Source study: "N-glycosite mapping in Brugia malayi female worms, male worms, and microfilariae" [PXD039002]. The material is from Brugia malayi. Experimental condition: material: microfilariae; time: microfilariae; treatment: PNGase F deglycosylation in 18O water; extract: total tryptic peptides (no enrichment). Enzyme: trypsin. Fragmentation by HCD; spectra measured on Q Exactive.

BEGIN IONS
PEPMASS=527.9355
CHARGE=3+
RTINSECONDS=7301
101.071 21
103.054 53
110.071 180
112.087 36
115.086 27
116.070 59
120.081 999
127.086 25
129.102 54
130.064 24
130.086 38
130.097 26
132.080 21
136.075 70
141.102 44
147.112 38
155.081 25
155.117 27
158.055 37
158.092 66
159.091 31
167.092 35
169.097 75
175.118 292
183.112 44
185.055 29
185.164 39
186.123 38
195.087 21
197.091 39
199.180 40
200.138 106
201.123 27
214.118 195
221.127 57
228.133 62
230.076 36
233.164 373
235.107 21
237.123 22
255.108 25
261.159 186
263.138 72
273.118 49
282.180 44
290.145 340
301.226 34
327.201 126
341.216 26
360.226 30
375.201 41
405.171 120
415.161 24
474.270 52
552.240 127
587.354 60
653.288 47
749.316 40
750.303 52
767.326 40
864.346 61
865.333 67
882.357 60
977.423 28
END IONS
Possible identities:
* FIVNLLDNTFDDR (confidence 99%)
Modified residues: none
Calculated monoisotopic mass: 1580.7835 Da
Precursor mass error: +0.8 ppm
Backbone bonds with an ion: 11 of 12
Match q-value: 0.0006
Neutral mass: 1580.785 Da
Stretches of unproven order: F1-I2
Peak labels:
112.087: R-17 immonium
120.081: F immonium
158.092: y1-17
175.118: y1
186.123: int. VN-28
200.138: int. NL-28
214.118: int. VN
228.133: int. NL
230.076: int. DN
233.164: a2
261.159: b2
273.118: y2-17
290.145: y2
327.201: int. IVN
341.216: int. NLL
360.226: b3
405.171: y3
474.270: b4
552.240: y4
587.354: b5
653.288: y5
749.316: y6-18
750.303: y6-17
767.326: y6
864.346: y7-18
865.333: y7-17
882.357: y7
977.423: y8-18